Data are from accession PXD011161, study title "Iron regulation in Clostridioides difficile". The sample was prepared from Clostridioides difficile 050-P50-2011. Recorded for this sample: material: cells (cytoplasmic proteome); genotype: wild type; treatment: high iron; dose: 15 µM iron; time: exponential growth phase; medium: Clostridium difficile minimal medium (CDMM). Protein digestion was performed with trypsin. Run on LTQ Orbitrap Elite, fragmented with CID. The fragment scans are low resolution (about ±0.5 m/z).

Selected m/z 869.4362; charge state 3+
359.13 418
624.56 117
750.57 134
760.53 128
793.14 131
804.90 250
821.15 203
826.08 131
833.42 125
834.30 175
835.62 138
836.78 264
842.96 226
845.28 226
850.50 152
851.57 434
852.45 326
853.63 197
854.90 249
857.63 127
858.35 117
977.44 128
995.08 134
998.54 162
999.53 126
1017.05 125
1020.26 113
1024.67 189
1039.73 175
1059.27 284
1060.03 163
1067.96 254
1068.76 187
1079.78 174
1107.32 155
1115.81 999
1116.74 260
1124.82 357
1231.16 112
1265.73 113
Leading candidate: IPVTPDGQTGLSVLETYM[Oxidation]ESLPDK (90%)
Modifications: oxidation on M18 | Chemical formula: C114H184N26O41S | Calculated mass: 2605.2833 Da | Matched intensity: 42% | Precursor neutral mass: 2605.287 Da
Peak labels: 359.13 (y3) | 624.56 (b13-18^2+) | 804.90 (b16^2+) | 821.15 (y14^2+) | 835.62 (y7) | 998.54 (y8) | 999.53 (y8 iso1) | 1024.67 (b19^2+) | 1059.27 (b20-18^2+) | 1079.78 (b11) | 1115.81 (b21-18^2+) | 1124.82 (b21^2+) | 1265.73 (b13)